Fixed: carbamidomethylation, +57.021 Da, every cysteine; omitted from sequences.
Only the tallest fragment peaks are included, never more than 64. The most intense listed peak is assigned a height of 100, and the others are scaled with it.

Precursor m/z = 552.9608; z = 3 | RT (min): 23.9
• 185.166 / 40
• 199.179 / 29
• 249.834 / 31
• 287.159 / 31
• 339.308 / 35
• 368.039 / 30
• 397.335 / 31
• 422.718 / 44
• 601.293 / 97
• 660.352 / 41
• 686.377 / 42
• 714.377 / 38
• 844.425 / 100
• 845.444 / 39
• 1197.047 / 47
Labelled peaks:
  844.425 y7
  422.718 y7++
  601.293 b6
  714.377 b7 +L
  686.377 a7
First choice: GDKSNVLVPSTFHQK, probable
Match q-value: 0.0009 | Measured neutral mass: 1655.861 Da

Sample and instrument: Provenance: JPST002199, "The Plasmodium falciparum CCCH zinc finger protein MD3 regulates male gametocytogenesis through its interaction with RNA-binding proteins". The sample was digested using trypsin. Acquired with HCD fragmentation.